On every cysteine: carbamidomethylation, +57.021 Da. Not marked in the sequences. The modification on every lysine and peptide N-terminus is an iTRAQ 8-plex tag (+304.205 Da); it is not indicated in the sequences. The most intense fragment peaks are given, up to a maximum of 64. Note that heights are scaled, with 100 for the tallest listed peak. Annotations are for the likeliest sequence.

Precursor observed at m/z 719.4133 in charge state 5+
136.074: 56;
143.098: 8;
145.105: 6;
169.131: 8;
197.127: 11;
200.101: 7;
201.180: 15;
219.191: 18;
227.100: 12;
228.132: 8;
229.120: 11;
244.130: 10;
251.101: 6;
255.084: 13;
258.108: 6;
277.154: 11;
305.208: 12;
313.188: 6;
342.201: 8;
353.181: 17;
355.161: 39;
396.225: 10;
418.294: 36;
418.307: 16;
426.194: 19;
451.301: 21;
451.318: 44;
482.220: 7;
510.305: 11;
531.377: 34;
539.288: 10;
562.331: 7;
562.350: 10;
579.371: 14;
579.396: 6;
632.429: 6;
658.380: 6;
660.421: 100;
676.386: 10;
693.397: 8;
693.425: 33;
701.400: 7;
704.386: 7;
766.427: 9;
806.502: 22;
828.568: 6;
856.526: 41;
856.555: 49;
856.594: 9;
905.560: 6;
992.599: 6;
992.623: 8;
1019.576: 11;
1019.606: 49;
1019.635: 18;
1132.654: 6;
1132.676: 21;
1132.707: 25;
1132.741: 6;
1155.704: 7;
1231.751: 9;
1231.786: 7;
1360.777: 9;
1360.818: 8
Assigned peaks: y1 +K = 451.318; y2 +Q = 579.371; y3 +N = 693.425; y4 +L = 806.502; y5 +V = 905.560; y6 +S = 992.599; b1 +L = 418.294; b2 +L = 531.377; b3 +E = 660.421; b5 +PV = 856.555; b6 +Y = 1019.606; b7 +L = 1132.707; b8 +V = 1231.751; b9 +E = 1360.818; y2-NH3 = 562.350; y3-NH3 = 676.386; a3 = 632.429; PV-CO internal = 169.131; PV internal = 197.127; QA internal = 200.101; EP internal = 227.100; LN internal = 228.132; YS internal = 251.101; EQ internal = 258.108; YL internal = 277.154; IQA internal = 313.188; LVE internal = 342.201; PEQ internal = 355.161; QAPE internal = 426.194; imm. Y = 136.074
Top hit: LLEPVYLVEIQAPEQALGGIYSVLNQK, probability 0.99
Chemical formula: C152[13C]14H270N38[15N]2O47
Calculated mass: 3592.0377 Da
Precursor mass error: -2.1 ppm
Bonds covered: 14 of 26

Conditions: The sample was obtained from Arachis hypogaea. The enzyme used for digestion was trypsin. Acquired on TripleTOF 5600.